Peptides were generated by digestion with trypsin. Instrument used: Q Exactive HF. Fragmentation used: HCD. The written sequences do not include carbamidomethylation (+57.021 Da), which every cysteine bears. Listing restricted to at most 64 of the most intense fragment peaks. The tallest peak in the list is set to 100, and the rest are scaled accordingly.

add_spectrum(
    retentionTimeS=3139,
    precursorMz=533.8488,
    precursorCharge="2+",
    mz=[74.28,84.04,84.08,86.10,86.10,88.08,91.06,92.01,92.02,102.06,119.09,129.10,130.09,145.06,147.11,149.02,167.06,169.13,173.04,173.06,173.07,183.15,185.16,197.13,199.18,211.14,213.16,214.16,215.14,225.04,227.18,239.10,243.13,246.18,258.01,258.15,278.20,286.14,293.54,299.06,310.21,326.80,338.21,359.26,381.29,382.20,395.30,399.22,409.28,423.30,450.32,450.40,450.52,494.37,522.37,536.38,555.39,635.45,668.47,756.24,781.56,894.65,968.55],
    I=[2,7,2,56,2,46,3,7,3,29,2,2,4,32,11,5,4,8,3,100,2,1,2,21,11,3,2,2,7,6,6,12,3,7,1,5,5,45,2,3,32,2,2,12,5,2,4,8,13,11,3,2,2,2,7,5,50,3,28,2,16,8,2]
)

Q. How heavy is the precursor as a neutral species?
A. 1065.683 Da, which is the difference m/z − 1.00728 multiplied by 2.

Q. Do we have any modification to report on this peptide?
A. Yes. Mods: carbamylation on the N-terminus.

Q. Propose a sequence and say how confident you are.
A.
1) [Carbamyl]-ELLLPVLVK	good

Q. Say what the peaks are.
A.
173.06,b1
86.10,imm L/I
555.39,y5
286.14,b2
145.06,a1
310.21,LPV internal
102.06,imm E
668.47,y6
197.13,PV internal
781.56,y7
409.28,PVLV internal
359.26,y3
423.30,LLPV internal
147.11,y1
199.18,LL-CO internal
169.13,PV-CO internal
894.65,y8
399.22,b3
84.04,imm E-H2O
246.18,y2
227.18,LL internal
258.15,a2
278.20,y5 2+
130.09,y1-NH3
211.14,LP internal
129.10,y1-H2O
213.16,VL internal
185.16,VL-CO internal
84.08,imm K-NH3
183.15,LP-CO internal

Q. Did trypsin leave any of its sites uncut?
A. Count: 0.